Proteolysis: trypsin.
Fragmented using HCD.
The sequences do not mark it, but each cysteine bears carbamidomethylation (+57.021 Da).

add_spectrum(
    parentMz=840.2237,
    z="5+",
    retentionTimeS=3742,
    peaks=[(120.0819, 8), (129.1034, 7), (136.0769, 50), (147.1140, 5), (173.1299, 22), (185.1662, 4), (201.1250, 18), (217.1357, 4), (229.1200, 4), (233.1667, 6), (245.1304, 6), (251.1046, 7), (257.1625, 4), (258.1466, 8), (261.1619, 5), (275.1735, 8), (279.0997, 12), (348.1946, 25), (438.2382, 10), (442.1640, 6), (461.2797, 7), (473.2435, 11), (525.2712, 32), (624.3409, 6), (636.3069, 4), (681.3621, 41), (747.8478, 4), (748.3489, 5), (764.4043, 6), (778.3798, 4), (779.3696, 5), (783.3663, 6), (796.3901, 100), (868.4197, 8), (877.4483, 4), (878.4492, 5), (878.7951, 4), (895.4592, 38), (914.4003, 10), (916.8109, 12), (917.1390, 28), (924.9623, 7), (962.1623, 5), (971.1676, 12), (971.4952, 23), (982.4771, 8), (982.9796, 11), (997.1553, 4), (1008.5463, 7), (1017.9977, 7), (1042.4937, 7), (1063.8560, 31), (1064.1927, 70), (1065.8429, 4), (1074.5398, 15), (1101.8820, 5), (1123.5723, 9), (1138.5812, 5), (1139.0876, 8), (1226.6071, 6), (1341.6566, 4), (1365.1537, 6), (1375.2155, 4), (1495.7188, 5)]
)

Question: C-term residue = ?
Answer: Lysine (K).

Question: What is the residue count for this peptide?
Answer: 36 residues.

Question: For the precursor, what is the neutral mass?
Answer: By the relation M = (m/z − 1.00728) × 5, M is 4196.082 Da.

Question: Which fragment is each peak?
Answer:
y7	796.3901
b27^3 isotope	1064.1927
Y immonium	136.0769
y6	681.3621
y8	895.4592
y4	525.2712
b27^3	1063.8560
b24^3 isotope	917.1390
b3	348.1946
b25^3 isotope	971.4952
a2	173.1299
b2	201.1250
b19^2	1074.5398
int DY	279.0997
b24^3	916.8109
b25^3	971.1676
int PFLD	473.2435
b17^2 isotope	982.9796
y3	438.2382
y10	1123.5723
F immonium	120.0819
y2	275.1735
b20^2 isotope	1139.0876
b15^2	868.4197
y2-NH3	258.1466
b17^2	982.4771
y1-H2O	129.1034
b4	461.2797
b16^2	924.9623
y9	1008.5463
b18^2	1017.9977
int SY	251.1046
int IF-CO	233.1667
y5	624.3409
int PF	245.1304
b13^2	783.3663
int DYY	442.1640
b20^2	1138.5812
b12^2 isotope	748.3489
y7-NH3	779.3696
y1	147.1140
int IF	261.1619
b12^2	747.8478
y2-H2O	257.1625
y7-H2O	778.3798
int PF-CO	217.1357
int ID	229.1200
y8-H2O	877.4483
int PFLDY	636.3069

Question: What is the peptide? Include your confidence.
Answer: SIFIFDEMDKMHAGLIDAIKPFLDYYDLVDGVSYQK
Chance of being right: 0.99

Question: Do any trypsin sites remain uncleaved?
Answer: 1, located after K10.

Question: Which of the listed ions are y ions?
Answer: y1, y2, y3, y4, y5, y6, y7, y8, y9 and y10.